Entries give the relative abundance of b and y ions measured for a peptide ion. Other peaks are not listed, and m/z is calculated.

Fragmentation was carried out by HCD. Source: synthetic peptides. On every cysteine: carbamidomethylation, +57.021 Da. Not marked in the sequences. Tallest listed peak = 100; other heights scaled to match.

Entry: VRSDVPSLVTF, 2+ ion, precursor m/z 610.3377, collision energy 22
166.086 22 y1
267.134 85 y2
366.202 5 y3
371.198 1 b7^2
427.740 17 b8^2
458.236 2 b4
477.274 33 b9^2
527.798 52 b10^2
557.304 19 b5
663.371 10 y6
741.389 7 b7
854.473 40 b8
953.541 100 b9
1054.589 10 b10

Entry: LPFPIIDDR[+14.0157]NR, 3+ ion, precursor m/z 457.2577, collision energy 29
175.119 1 y1
211.144 7 b2
230.143 2 y3^2
287.656 16 y4^2
358.213 1 b3
401.712 2 y6^2
458.254 4 y7^2
459.279 3 y3
506.780 100 y8^2
574.306 1 y4
580.315 34 y9^2
628.841 29 y10^2

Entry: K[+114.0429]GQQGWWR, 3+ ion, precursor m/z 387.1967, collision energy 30
150.587 1 b2^2
175.119 42 y1
214.616 5 b3^2
274.142 3 y3^2
278.646 2 b4^2
300.167 30 b2
361.198 100 y2
428.225 22 b3
547.278 42 y3
556.284 3 b4
604.299 72 y4
613.305 4 b5
732.358 20 y5
917.438 2 y7

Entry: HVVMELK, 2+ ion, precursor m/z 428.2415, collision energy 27
147.113 89 y1
234.125 3 b4^2
237.135 100 b2
260.197 69 y2
336.203 30 b3
389.239 14 y3
467.243 22 b4
520.280 13 y4
596.286 83 b5
619.348 92 y5
709.370 28 b6
718.417 55 y6

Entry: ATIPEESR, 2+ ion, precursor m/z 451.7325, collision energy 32
173.092 8 b2
175.119 4 y1
262.151 12 y2
309.148 33 y5^2
365.690 1 y6^2
391.194 10 y3
520.236 13 y4
617.289 100 y5
730.373 7 y6

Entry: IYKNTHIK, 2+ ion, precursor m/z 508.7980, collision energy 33
147.113 26 y1
260.197 13 y2
277.155 12 b2
370.724 24 y6^2
379.203 8 b6^2
397.256 13 y3
452.256 60 y7^2
498.303 13 y4
519.293 2 b4
612.346 59 y5
740.441 100 y6
757.399 31 b6
870.483 6 b7
903.505 57 y7

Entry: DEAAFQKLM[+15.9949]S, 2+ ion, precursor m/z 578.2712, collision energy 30
245.077 100 b2
253.085 11 y2
316.114 74 b3
385.199 11 y6^2
387.151 22 b4
494.264 18 y4
622.323 27 y5
769.391 51 y6
840.428 30 y7
903.457 10 b8
911.466 28 y8

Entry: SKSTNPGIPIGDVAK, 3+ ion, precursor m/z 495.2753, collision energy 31
147.113 5 y1
216.134 3 b2
218.150 4 y2
259.632 1 b5^2
308.158 6 b6^2
317.218 7 y3
336.669 11 b7^2
350.205 70 y7^2
393.211 1 b8^2
432.245 2 y4
489.267 28 y5
518.257 20 b5
602.351 16 y6
672.331 54 b7
699.404 100 y7
785.415 17 b8
812.488 2 y8

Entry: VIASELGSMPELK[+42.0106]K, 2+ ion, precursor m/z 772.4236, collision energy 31
147.113 9 y1
213.160 51 b2
284.197 24 b3
317.218 29 y2
371.229 6 b4
430.302 19 y3
500.271 14 b5
559.345 2 y4
613.356 2 b6
656.398 100 y5
757.409 2 b8
787.438 16 y6
874.470 21 y7
931.492 88 y8
1044.576 50 y9
1173.618 12 y10
1260.650 24 y11
1331.688 35 y12

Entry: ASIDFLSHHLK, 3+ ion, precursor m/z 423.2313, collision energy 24
147.113 6 y1
159.076 21 b2
260.197 4 y2
311.177 2 y5^2
367.719 4 y6^2
387.187 1 b4
397.256 4 y3
441.253 22 y7^2
498.767 70 y8^2
534.315 5 y4
555.309 100 y9^2
598.825 94 y10^2
621.347 20 y5
734.431 11 y6
881.499 7 y7
996.526 11 y8

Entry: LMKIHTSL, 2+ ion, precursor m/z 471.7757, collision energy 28
110.071 3 immonium H
132.102 34 y1
219.134 29 y2
245.132 18 b2
312.189 3 b5^2
320.182 6 y3
349.713 11 y6^2
362.712 11 b6^2
406.228 22 b7^2
415.234 36 y7^2
457.241 25 y4
486.311 8 b4
570.325 16 y5
623.370 13 b5
698.420 100 y6
724.417 8 b6
811.449 18 b7
829.460 56 y7

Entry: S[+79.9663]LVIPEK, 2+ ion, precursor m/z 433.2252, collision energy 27
147.113 8 y1
276.155 3 y2
281.090 3 b2
293.184 3 y5^2
373.208 100 y3
380.158 10 b3
486.292 68 y4
585.361 63 y5
698.445 10 y6

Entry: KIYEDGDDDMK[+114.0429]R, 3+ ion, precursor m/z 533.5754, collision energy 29
175.119 56 y1
209.132 3 y2^2
242.186 27 b2
267.650 3 b4^2
274.652 20 y3^2
325.163 7 b5^2
332.166 14 y4^2
353.674 3 b6^2
389.679 27 y5^2
405.250 29 b3
417.257 100 y2
447.193 21 y6^2
475.703 13 y7^2
526.214 3 b9^2
533.217 9 y8^2
534.292 40 b4
548.297 99 y3
597.738 10 y9^2
649.319 44 b5
663.324 81 y4
679.270 41 y10^2
706.341 31 b6
735.812 11 y11^2
778.351 67 y5
821.368 60 b7
893.378 21 y6
936.395 36 b8
950.400 20 y7
1051.422 43 b9
1065.427 36 y8
1182.462 3 b10
1194.469 11 y9

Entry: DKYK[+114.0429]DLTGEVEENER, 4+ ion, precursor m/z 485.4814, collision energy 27
175.119 19 y1
209.606 2 y3^2
244.129 11 b2
274.127 2 y4^2
304.162 15 y2
338.648 3 y5^2
382.682 3 b5^2
388.183 3 y6^2
407.193 6 b3
418.204 57 y3
489.748 9 b7^2
518.259 12 b8^2
547.247 100 y4
582.780 51 b9^2
632.314 15 b10^2
649.330 9 b4
676.290 70 y5
696.836 4 b11^2
764.357 5 b5
775.358 9 y6
877.441 13 b6
904.401 3 y7
961.422 5 y8
978.489 13 b7
1035.510 8 b8
1164.553 25 b9